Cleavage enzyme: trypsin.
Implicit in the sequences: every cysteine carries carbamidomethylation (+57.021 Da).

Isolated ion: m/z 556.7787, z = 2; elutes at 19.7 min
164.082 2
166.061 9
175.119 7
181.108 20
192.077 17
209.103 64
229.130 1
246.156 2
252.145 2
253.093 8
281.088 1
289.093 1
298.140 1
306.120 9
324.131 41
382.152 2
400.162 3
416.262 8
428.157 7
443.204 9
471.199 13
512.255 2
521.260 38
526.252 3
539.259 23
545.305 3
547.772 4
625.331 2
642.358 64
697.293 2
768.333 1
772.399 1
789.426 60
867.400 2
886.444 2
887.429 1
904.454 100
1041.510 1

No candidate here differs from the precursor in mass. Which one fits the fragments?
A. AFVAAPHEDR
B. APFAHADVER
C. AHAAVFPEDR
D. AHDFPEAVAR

D, namely AHDFPEAVAR. Count the b and y ions that match: 3 for A, 3 for B, 5 for C and 15 for D.

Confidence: 0.99
Peak assignments: 175.119 = y1, 181.108 = a2, 209.103 = b2, 229.130 = y2-NH3, 246.156 = y2, 253.093 = int HD, 298.140 = int PEA, 306.120 = b3-H2O, 324.131 = b3, 400.162 = int HDF, 416.262 = y4, 443.204 = a4, 471.199 = b4, 512.255 = y9-H2O++, 521.260 = y9++, 545.305 = y5, 547.772 = prec-H2O++, 625.331 = y6-NH3, 642.358 = y6, 697.293 = b6, 768.333 = b7, 772.399 = y7-NH3, 789.426 = y7, 867.400 = b8, 886.444 = y8-H2O, 887.429 = y8-NH3, 904.454 = y8, 1041.510 = y9